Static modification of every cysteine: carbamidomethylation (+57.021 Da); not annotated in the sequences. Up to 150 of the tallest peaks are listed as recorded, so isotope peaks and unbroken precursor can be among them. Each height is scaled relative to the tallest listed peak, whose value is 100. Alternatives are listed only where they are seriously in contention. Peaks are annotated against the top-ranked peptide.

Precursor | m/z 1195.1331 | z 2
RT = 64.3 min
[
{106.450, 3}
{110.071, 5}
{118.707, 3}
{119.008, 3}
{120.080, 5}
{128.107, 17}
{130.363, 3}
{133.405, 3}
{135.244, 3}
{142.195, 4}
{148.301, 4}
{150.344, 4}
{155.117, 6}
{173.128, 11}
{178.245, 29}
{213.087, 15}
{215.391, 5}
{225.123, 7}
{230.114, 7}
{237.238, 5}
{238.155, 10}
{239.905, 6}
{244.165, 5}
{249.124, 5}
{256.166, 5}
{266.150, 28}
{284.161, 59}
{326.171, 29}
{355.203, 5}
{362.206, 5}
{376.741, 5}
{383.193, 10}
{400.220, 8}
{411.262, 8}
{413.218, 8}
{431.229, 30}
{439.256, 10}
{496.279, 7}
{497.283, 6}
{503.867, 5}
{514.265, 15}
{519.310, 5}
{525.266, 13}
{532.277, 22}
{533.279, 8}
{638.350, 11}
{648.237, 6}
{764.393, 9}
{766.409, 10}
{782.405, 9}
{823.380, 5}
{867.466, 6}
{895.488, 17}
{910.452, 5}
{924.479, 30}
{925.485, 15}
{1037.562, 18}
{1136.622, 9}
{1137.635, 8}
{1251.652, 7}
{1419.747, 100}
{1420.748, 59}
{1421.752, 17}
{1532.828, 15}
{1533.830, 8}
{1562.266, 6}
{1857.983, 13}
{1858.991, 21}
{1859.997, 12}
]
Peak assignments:
y3 +SQK	362.206
y4 +Y	525.266
y5 +I	638.350
y6 +Q	766.409
y8 +GT	924.479
y9 +I	1037.562
y10 +V	1136.622
y11 +D	1251.652
y13 +PA	1419.747
y14 +L	1532.828
y17 +PDL	1857.983
b2 +(+42.01)-IQ	284.161
b3 +F	431.229
b4 +T	532.277
b2-H2O	266.150
b3-H2O	413.218
b4-H2O	514.265
a1	128.107
a2	256.166
internal PD	213.087
internal TQ	230.114
internal FT	249.124
internal PDL	326.171
internal PADV	383.193
internal IGTQ	400.220
internal PDLL	439.256
internal PADVI	496.279
imm(F)	120.080
b4 M+1	533.279
y8 M+1	925.485
y10 M+1	1137.635
y13 M+1	1420.748
y13 M+2	1421.752
y14 M+1	1533.830
y17 M+1	1858.991
y17 M+2	1859.997
Ranking: {"(+42.01)-IQFTPDLLPADVIGTQIYSQK": 0.85}
Molecular formula: C110H173N25O34 | Calculated monoisotopic mass: 2388.2577 Da | Mass error: -2.5 ppm | Explained intensity: 75% | Order not shown by the fragments: I1-Q2, P5-L7, P9-A10, G14-T15, S19-K21

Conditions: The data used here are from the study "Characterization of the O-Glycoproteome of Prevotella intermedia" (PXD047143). Sampled organism(s): Prevotella intermedia ATCC 25611 = DSM 20706. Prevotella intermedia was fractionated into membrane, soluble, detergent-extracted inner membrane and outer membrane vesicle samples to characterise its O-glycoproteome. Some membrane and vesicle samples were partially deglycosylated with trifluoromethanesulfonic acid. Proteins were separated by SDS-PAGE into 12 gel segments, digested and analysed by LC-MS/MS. Experimental condition: strain: ATCC 25611. Cleaved with trypsin. The instrument in this experiment was Orbitrap Fusion Lumos; ions were fragmented by HCD.